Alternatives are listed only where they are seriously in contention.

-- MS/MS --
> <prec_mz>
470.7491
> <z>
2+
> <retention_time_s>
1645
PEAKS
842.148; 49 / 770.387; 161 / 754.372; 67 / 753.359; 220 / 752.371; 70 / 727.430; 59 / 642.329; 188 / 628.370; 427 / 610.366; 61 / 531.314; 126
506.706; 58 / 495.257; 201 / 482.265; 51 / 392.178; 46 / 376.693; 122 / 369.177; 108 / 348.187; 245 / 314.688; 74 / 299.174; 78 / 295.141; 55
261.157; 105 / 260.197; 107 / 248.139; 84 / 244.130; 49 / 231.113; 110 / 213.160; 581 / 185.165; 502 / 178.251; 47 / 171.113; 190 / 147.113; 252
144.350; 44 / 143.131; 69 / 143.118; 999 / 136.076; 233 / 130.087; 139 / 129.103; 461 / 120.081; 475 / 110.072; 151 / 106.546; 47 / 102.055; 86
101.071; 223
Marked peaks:
y1	147.113
y2	261.157
y3	348.187
y4	495.257
y5	642.329
y6	770.387
b2	171.113
b3	299.174
y1-H2O	129.103
y1-NH3	130.087
y2-NH3	244.130
y6-H2O	752.371
y6-NH3	753.359
y6-H2O²⁺	376.693
a2	143.118
Imm-Q	101.071
Imm-F	120.081
What it could be: {"GIQFFSNK": "99%"}
Mods: none; Elemental formula: C44H65N11O12; Bond coverage: 6 of 7; Observed mass: 939.484 Da

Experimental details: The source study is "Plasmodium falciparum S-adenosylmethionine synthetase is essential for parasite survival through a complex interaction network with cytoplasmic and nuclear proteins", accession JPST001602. Sample details: organism: Plasmodium falciparum; strain: NF54; extract: streptavidin pull-down of biotinylated proteins; method: nanoLC-MS/MS Orbitrap Exploris 480 DDA positive mode. Protease for the digest: trypsin. Fragmentation method: HCD.